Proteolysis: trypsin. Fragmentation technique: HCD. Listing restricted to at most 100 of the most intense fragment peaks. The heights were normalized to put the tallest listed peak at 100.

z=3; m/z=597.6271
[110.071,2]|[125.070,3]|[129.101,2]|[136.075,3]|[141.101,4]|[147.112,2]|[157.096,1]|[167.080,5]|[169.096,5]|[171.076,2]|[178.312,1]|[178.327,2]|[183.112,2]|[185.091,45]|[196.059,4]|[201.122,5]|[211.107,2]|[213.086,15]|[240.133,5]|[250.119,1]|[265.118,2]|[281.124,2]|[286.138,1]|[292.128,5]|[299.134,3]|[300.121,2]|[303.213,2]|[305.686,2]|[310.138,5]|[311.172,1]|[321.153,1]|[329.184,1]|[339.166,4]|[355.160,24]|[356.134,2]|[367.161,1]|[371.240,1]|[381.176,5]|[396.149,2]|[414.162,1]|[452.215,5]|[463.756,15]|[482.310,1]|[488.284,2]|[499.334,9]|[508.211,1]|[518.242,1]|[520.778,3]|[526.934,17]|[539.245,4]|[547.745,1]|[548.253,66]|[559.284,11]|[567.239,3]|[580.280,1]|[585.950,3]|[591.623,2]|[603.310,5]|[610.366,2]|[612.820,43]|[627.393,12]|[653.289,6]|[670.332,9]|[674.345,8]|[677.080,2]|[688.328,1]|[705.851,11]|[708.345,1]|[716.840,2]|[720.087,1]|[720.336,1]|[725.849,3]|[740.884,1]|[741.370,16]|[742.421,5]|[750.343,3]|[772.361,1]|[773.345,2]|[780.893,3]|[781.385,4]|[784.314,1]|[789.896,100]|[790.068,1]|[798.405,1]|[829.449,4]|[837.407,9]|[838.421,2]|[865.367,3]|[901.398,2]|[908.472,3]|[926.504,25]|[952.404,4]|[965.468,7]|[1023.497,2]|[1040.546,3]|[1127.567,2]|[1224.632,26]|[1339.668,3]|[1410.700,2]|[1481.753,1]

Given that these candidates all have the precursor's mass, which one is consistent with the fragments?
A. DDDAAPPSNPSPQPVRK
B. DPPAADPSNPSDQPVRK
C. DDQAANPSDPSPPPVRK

Option: B; peptide: DPPAADPSNPSDQPVRK. The number of matched b and y ions is 5 for A, 25 for B and 4 for C.

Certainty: 99%
What each peak is: {"y15++": 789.90, "a2": 185.09, "y11++": 612.82, "y11": 1224.63, "y8": 926.50, "internal PAAD": 355.16, "y15+++": 526.93, "y14++": 741.37, "b2": 213.09, "y8++": 463.76, "y5": 627.39, "y13++": 705.85, "y16+++": 559.28, "y4": 499.33, "y12++": 670.33, "internal PA": 169.10, "y6": 742.42, "internal PAA": 240.13, "b3": 310.14, "b5": 452.22, "b4": 381.18, "b3-H2O": 292.13, "y7": 829.45, "y15-NH3++": 781.39, "internal PA-CO": 141.10, "a6": 539.25, "y15-H2O++": 780.89, "b6": 567.24, "b9": 865.37, "y9++": 520.78, "internal PSN": 299.13, "y9": 1040.55, "y12": 1339.67, "internal PSN-H2O": 281.12, "y1": 147.11, "y5-NH3": 610.37, "y1-H2O": 129.10, "y5-NH3++": 305.69, "y13": 1410.70, "y2": 303.21, "prec-H2O+++": 591.62, "y16++": 838.42, "internal DPSN": 414.16, "y4-NH3": 482.31}